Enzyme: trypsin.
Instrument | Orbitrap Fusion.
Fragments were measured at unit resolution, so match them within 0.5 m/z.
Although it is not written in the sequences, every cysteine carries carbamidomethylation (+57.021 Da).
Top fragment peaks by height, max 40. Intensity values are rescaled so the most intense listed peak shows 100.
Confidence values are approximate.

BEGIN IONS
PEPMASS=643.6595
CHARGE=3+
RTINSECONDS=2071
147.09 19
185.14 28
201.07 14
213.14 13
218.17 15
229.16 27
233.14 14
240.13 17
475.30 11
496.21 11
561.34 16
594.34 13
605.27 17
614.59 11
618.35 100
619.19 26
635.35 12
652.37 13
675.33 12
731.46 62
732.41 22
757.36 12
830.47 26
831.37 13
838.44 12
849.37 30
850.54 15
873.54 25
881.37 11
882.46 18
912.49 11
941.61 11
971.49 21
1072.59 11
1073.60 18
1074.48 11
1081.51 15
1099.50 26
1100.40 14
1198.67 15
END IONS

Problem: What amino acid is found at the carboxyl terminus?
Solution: The residue is lysine (K).

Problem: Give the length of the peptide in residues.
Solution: It has 17 residues.

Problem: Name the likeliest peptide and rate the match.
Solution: EKPDVTWDQVIGLDDAK
ID confidence: almost certain, 99%

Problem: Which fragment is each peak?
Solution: y1 +K 147.09 | y2 +A 218.17 | y5 +LDD 561.34 | y6 +G 618.35 | y7 +I 731.46 | y8 +V 830.47 | y10 +DQ 1073.60 | b8 971.49 | b9 +Q 1099.50 | b10 +V 1198.67 | b2-18 240.13 | b6-18 652.37 | b7-18 838.44 | b9-18 1081.51 | y6 13C 619.19 | y7 13C 732.41 | y8 13C 831.37 | y10 13C 1074.48 | b9 13C 1100.40

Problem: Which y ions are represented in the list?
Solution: y1, y2, y5, y6, y7, y8 and y10.